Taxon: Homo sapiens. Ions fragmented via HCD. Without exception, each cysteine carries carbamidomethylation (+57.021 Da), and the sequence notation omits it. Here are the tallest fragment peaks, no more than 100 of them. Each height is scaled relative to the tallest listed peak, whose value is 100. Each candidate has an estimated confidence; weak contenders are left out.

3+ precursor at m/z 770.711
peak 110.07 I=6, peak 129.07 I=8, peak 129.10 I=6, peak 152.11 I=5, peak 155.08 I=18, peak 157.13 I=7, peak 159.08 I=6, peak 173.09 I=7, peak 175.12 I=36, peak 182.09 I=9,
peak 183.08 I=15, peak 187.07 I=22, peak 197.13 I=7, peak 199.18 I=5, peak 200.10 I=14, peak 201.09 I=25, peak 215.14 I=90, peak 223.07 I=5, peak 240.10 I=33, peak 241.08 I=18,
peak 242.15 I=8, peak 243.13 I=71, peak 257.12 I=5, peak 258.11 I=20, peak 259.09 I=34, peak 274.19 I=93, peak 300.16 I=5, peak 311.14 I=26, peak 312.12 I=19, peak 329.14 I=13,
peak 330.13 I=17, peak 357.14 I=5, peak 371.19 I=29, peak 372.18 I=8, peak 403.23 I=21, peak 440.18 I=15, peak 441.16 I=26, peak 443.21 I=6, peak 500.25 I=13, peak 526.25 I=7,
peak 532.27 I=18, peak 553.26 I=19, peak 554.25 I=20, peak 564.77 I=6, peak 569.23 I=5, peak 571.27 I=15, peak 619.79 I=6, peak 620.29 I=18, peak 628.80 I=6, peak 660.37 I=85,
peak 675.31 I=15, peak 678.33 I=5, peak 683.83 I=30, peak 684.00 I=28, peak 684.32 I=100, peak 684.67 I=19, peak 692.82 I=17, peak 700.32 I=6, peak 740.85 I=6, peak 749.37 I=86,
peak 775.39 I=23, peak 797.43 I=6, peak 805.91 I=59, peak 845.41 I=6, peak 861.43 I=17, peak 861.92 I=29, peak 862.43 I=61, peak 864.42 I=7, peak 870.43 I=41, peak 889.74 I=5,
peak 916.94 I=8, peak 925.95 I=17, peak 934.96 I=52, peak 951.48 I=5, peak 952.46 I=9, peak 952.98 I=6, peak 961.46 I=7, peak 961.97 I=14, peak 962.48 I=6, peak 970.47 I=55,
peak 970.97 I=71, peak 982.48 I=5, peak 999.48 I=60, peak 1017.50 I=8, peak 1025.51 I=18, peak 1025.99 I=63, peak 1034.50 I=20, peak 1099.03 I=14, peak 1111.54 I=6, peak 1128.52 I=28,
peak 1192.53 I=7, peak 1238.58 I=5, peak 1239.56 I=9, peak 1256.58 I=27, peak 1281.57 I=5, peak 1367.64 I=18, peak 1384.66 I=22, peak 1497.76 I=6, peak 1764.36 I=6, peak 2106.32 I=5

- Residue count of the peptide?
  Number of residues: 19.

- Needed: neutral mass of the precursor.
  Neutral mass: 2309.111 Da; formula: (m/z − 1.00728) × 3.

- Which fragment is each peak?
  175.12 is y1, 274.19 is y2, 403.23 is y3, 532.27 is y4, 660.37 is y5, 775.39 is y6, 862.43 is y7, 999.48 is y8, 500.25 is y8++, 1128.52 is y9, 564.77 is y9++, 1256.58 is y10, 628.80 is y10++, 1384.66 is y11, 692.82 is y11++, 749.37 is y12++, 805.91 is y13++, 870.43 is y14++, 934.96 is y15++, 970.47 is y16++, 1034.50 is y17++, 1099.03 is y18++, 243.13 is b2, 371.19 is b3, 571.27 is b5, 700.32 is b6, 845.41 is y7-NH3, 982.48 is y8-NH3, 1238.58 is y10-H2O, 1239.56 is y10-NH3, 619.79 is y10-H2O++, 620.29 is y10-NH3++, 1367.64 is y11-NH3, 683.83 is y11-H2O++, 684.32 is y11-NH3++, 740.85 is y12-NH3++, 861.43 is y14-H2O++, 861.92 is y14-NH3++, 925.95 is y15-H2O++, 961.46 is y16-H2O++, 961.97 is y16-NH3++, 1025.51 is y17-H2O++, 1025.99 is y17-NH3++, 553.26 is b5-H2O, 554.25 is b5-NH3, 215.14 is a2, 173.09 is internal AE-CO, 183.08 is internal AE-H2O, 200.10 is internal QA, 201.09 is internal AE, 240.10 is internal EQ-H2O, 241.08 is internal EE-H2O, 242.15 is internal IQ, 257.12 is internal QQ, 258.11 is internal EQ, 259.09 is internal EE, 311.14 is internal EQA-H2O, 312.12 is internal AEE-H2O, 329.14 is internal EQA, 330.13 is internal AEE, 372.18 is internal EEI, 443.21 is internal AEEI, 110.07 is imm. H, 970.97 is y16++ 13C

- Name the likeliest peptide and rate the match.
  LEQAEEIIQQEHSDKEEVR, 0.99

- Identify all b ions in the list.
  b2, b3, b5 and b6.